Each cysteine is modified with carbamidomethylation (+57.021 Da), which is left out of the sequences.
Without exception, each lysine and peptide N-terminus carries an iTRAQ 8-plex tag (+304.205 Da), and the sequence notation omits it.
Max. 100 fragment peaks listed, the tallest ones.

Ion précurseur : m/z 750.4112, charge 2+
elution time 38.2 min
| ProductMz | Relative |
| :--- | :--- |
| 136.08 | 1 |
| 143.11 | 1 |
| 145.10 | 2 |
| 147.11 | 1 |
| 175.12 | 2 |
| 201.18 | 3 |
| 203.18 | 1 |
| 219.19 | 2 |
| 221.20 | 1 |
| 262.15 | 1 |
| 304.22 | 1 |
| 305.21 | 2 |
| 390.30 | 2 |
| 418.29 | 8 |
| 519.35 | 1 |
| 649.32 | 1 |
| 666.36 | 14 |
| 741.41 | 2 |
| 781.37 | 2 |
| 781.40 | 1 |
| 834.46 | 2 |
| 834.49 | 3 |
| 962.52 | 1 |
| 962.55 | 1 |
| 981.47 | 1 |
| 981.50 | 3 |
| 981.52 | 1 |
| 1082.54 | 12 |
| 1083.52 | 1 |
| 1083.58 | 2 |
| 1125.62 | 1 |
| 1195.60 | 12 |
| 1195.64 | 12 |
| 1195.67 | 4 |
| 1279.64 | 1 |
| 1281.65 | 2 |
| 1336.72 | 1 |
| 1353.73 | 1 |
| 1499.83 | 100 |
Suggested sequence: LTSLDQYISR
Posterior probability: 0.99
PTMs: only the fixed ones; Monoisotopic mass: 1498.8298 Da; Error: -14.6 ppm; Matched intensity: 74%; Cleavages seen: 8 of 9; Observed mass: 1498.808 Da; Residues the ladder does not order: S3-L4
Interpreted peaks: 1499.83 (precursor), 666.36 (y5), 1082.54 (y9), 418.29 (b1), 834.49 (b5), 981.50 (y8), 305.21 (intact tag), 175.12 (y1), 390.30 (a1), 741.41 (precursor-18^2), 962.55 (b6), 136.08 (imm(Y)), 781.40 (y6), 1125.62 (b7), 519.35 (b2), 649.32 (y5-17), 262.15 (y2)

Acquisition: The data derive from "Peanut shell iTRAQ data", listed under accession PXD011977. organism=Arachis hypogaea. Conditions of this sample: run type: fraction series; material: shell; extract: high-pH reversed-phase peptide fraction; itraq channels: mixed treatment conditions. The peptides come from proteins digested with trypsin. Spectra from TripleTOF 5600.